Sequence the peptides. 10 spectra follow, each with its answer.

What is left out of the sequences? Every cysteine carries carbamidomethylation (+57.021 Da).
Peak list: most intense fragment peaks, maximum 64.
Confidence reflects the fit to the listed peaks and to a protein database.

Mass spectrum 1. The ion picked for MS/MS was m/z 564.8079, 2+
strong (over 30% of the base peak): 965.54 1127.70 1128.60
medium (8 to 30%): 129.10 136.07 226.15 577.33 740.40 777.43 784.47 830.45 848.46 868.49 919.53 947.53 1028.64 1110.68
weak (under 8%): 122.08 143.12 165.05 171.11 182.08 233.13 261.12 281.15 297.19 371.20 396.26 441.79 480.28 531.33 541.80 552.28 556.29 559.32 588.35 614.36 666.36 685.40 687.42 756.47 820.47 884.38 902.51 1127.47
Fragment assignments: 136.07: immonium Y; 143.12: internal AV-CO; 171.11: internal AV; 182.08: y1; 226.15: internal PK; 233.13: a2; 261.12: b2; 281.15: y2; 297.19: internal PKA; 371.20: b3-H2O; 396.26: internal PKAV; 480.28: y4; 552.28: b4; 556.29: parent-NH3 2+; 577.33: y5; 614.36: internal PKYPK; 685.40: internal PKYPKA; 740.40: y6; 777.43: b6; 820.47: a7; 830.45: b7-H2O; 848.46: b7; 868.49: y7; 947.53: b8; 965.54: y8; 1128.60: parent
Candidates, best first:
  YPKYPKAVY 99%
Share of listed intensity explained: 56%; Neutral mass: 1127.601 Da

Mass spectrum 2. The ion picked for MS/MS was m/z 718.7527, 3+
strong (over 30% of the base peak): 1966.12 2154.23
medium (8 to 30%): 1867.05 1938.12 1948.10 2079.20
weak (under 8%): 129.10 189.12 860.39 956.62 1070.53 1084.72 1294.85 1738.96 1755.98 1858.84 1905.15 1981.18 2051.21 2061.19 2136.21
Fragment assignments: 189.12: y2; 860.39: b7; 956.62: y9; 1070.53: b9; 1084.72: y10; 1294.85: y12; 1738.96: b15; 1867.05: b16; 1938.12: a17; 1948.10: b17-H2O; 1966.12: b17; 1981.18: y18; 2051.21: a18; 2061.19: b18-H2O; 2079.20: b18; 2154.23: parent
Candidates, best first:
  [+42.0106]-MDTSRVQPIKLARVTKVLG 90%
Share of listed intensity explained: 96%; Neutral mass: 2153.236 Da

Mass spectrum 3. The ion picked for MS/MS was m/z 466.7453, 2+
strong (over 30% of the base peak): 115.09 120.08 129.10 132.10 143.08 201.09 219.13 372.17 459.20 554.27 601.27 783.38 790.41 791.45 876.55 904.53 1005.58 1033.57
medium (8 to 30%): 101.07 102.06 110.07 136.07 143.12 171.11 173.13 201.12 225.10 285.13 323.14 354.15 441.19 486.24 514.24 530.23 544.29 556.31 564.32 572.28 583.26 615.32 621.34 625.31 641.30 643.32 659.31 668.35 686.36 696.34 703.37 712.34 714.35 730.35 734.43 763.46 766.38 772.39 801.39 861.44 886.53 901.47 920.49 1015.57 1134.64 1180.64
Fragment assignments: 110.07: immonium H; 115.09: a2; 120.08: immonium F; 132.10: y1; 143.08: b2; 201.12: y2-H2O; 219.13: y2; 225.10: internal HS; 285.13: internal FH; 354.15: internal SFH-H2O; 372.17: internal SFH; 459.20: internal SFHS; 486.24: a5; 514.24: b5; 556.31: y5; 583.26: b6-H2O; 601.27: b6; 686.36: a7; 696.34: b7-H2O; 703.37: y6; 714.35: b7; 772.39: y7-H2O; 783.38: b8-H2O; 790.41: y7; 801.39: b8; 861.44: y8
Candidates, best first:
  AASFHSLSL 99%
Share of listed intensity explained: 49%; Neutral mass: 931.476 Da

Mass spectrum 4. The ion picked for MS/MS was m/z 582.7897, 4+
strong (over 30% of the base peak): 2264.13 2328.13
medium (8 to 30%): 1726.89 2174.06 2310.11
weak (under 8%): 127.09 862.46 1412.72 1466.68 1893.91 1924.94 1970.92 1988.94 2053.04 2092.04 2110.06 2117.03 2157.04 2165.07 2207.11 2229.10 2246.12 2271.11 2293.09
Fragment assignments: 127.09: a2; 862.46: y6; 1412.72: y10; 1466.68: b13; 1726.89: y13; 1893.91: b16; 1924.94: y15-CH4SO; 1970.92: y15-H2O; 1988.94: y15; 2053.04: y16-CH4SO; 2110.06: y17-CH4SO; 2117.03: y16; 2157.04: y17-NH3; 2174.06: y17; 2207.11: y18-CH4SO; 2271.11: y18; 2328.13: parent
Candidates, best first:
  GPGKM[+15.9949]DKGEHRQERRDRPY 90%
Share of listed intensity explained: 66%; Neutral mass: 2327.130 Da

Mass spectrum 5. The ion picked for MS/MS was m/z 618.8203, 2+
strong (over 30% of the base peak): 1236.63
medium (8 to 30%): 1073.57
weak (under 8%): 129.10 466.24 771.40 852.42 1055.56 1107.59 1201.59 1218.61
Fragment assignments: 466.24: y3; 771.40: b6; 852.42: y6; 1055.56: b8; 1107.59: y8; 1236.63: parent
Candidates, best first:
  EVRKEEQRY 90%
Share of listed intensity explained: 84%; Neutral mass: 1235.626 Da

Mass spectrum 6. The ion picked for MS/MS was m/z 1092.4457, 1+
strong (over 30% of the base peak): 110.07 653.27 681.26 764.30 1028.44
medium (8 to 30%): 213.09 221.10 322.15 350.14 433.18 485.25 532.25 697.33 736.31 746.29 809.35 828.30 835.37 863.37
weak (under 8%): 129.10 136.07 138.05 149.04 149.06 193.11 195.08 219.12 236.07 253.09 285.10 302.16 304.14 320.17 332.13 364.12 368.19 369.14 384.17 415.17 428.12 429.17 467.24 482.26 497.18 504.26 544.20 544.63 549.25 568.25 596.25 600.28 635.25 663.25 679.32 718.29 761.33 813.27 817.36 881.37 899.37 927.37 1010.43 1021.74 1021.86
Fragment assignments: 110.07: immonium H; 136.07: immonium Y; 350.14: internal PDH; 384.17: internal HM[+15.9949]V; 429.17: b4; 485.25: y4-CH4SO; 497.18: internal PDHM[+15.9949]; 544.20: b5; 549.25: y4; 596.25: internal PDHM[+15.9949]V; 600.28: y5-CH4SO; 653.27: a6; 663.25: b6-H2O; 681.26: b6; 697.33: y6-CH4SO; 761.33: y6; 764.30: b7-CH4SO; 828.30: b7; 863.37: b8-CH4SO; 899.37: a8; 927.37: b8; 1028.44: parent-CH4SO
Candidates, best first:
  [-17.0265]-QGYPDHM[+15.9949]VF 99%
Share of listed intensity explained: 66%; Neutral mass: 1091.438 Da

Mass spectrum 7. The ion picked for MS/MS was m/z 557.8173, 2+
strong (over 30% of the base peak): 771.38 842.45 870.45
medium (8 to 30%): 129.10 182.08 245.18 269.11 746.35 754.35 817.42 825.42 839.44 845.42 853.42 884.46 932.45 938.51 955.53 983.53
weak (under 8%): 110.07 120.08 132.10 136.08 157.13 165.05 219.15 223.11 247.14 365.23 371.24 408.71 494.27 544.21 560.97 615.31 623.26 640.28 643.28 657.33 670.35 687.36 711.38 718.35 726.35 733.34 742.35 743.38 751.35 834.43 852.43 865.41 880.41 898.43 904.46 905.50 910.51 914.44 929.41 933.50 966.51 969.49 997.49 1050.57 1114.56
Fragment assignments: 110.07: immonium H; 132.10: y1; 136.08: immonium Y; 245.18: y2; 365.23: b3; 494.27: b4; 544.21: internal HEYN; 657.33: b5; 743.38: a6; 754.35: b6-NH3; 771.38: b6; 842.45: a7; 852.43: b7-H2O; 853.42: b7-NH3; 870.45: b7; 955.53: a8; 966.51: b8-NH3; 969.49: y8-NH3; 983.53: b8
Candidates, best first:
  KVHEYNVLL 99%
Share of listed intensity explained: 54%; Neutral mass: 1113.620 Da

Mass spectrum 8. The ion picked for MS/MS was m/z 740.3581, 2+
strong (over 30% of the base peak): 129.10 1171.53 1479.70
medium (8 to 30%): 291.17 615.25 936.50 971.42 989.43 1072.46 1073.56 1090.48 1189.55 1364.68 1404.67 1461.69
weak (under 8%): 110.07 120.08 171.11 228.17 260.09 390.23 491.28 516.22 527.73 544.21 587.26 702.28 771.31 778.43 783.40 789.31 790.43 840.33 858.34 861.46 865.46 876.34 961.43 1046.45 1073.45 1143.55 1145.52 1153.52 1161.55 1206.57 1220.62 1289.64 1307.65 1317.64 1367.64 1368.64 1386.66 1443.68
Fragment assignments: 110.07: immonium H; 120.08: immonium F; 228.17: internal VK; 260.09: b3; 291.17: y3; 390.23: y4; 491.28: y5; 516.22: a5; 544.21: b5; 587.26: a6; 615.25: b6; 702.28: b7; 771.31: b8-H2O; 778.43: y8; 789.31: b8; 858.34: b9-H2O; 865.46: y9; 876.34: b9; 936.50: y10; 961.43: a10; 971.42: b10-H2O; 989.43: b10; 1072.46: b11-H2O; 1073.56: y11; 1090.48: b11; 1161.55: a12; 1171.53: b12-H2O; 1189.55: b12; 1220.62: y12; 1289.64: y13-H2O; 1307.65: y13; 1317.64: b13; 1364.68: y14; 1386.66: b14-H2O; 1404.67: b14; 1479.70: parent
Candidates, best first:
  DGSFHASSSLTVKSG 99%
Share of listed intensity explained: 83%; Neutral mass: 1478.702 Da

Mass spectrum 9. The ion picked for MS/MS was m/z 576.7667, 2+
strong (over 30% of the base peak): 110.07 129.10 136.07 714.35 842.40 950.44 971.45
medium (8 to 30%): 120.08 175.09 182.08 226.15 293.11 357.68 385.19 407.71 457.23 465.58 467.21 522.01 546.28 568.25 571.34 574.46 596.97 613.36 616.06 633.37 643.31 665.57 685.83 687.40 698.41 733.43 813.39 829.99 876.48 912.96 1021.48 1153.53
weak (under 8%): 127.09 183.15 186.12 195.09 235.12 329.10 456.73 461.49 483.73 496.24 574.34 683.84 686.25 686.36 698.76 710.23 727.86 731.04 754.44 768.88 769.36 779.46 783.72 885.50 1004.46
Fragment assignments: 110.07: immonium H; 120.08: immonium F; 136.07: immonium Y; 175.09: a2; 182.08: y1; 293.11: y2-H2O; 357.68: b6 2+; 467.21: y7-NH3 2+; 496.24: b4; 568.25: parent-NH3 2+; 643.31: b5; 686.36: a6; 714.35: b6; 813.39: y6; 842.40: b7; 950.44: y7; 971.45: b8; 1004.46: y8-NH3; 1021.48: y8
Candidates, best first:
  MAHRFAQEY 99%
Share of listed intensity explained: 48%; Neutral mass: 1151.519 Da

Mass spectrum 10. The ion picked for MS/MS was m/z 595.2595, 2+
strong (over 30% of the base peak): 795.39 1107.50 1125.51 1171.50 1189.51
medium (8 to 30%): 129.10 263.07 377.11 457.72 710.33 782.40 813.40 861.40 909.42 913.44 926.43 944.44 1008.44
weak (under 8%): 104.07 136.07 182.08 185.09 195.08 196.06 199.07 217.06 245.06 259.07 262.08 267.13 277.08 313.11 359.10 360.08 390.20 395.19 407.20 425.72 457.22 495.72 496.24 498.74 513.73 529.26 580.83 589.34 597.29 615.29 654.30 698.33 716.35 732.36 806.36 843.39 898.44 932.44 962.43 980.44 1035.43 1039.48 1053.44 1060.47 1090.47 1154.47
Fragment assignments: 136.07: immonium Y; 182.08: y1; 259.07: b2-H2O; 277.08: b2; 457.22: y7 2+; 495.72: b8-H2O 2+; 654.30: y5; 782.40: y6; 806.36: b6; 913.44: y7; 944.44: b8-CH4SO; 980.44: a8; 1008.44: b8; 1060.47: y8; 1189.51: parent
Candidates, best first:
  EM[+15.9949]MKRNMAY 90%
Share of listed intensity explained: 28%; Neutral mass: 1188.504 Da

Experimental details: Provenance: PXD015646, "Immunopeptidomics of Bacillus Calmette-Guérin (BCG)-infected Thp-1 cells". The peptides went into the measurement without being digested by a protease. Instrument of acquisition: Orbitrap Fusion Lumos.